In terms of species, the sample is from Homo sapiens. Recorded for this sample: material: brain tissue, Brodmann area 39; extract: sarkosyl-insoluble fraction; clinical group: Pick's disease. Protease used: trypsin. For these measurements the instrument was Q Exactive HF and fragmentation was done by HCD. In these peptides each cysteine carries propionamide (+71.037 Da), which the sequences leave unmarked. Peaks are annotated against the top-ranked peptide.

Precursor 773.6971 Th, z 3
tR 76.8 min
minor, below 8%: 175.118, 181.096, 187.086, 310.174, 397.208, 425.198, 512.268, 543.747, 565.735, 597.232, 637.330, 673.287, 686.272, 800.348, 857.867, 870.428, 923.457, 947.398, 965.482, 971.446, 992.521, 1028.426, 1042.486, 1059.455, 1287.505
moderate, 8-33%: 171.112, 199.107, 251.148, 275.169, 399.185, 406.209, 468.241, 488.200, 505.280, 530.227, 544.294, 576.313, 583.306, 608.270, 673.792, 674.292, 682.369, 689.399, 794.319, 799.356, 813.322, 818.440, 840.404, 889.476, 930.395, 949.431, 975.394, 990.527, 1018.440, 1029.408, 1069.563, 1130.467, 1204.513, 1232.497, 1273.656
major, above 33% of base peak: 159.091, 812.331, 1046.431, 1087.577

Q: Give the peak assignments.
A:
159.09,immonium W
171.11,internal AV
181.10,internal PT-H2O
199.11,internal PT
251.15,b2
275.17,y3
399.19,internal PTAE
406.21,y4
425.20,b3
488.20,b8(2+)
505.28,y5
512.27,internal PTAEI
544.29,y11(2+)
576.31,y6
583.31,internal PTAEIA
637.33,y12(2+)
689.40,y7
794.32,b7-H2O
812.33,b7
818.44,y8
889.48,y9
947.40,a8
975.39,b8
990.53,y10
1018.44,a9
1028.43,b9-H2O
1029.41,b9-NH3
1046.43,b9
1069.56,y11-H2O
1087.58,y11
1204.51,a10
1232.50,b10
1273.66,y12

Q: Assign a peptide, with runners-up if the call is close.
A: HLCGDTNYAWPTAEIAVMGAK (0.90)

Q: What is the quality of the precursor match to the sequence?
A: Against the calculated m/z of 773.7014, the error is -5.6 ppm.

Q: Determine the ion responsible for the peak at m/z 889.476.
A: At m/z 889.476: y9, corresponding to the last 9 residues (AEIAVMGAK), charge 1+.

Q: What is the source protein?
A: Propionyl-CoA carboxylase beta chain, mitochondrial (PCCB, P05166), residues 446 to 466.